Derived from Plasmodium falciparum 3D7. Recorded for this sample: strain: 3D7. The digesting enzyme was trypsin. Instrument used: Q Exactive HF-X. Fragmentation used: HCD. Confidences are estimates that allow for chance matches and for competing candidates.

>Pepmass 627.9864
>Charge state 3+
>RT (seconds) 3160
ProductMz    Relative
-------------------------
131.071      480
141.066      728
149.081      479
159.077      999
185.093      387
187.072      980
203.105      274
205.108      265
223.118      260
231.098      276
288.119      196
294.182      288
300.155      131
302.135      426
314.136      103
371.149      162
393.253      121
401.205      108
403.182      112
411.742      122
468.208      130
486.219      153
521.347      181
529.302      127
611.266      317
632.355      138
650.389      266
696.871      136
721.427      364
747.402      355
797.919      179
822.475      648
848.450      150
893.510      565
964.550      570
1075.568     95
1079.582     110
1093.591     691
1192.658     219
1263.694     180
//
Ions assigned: none
Possible peptides: no peptide assigned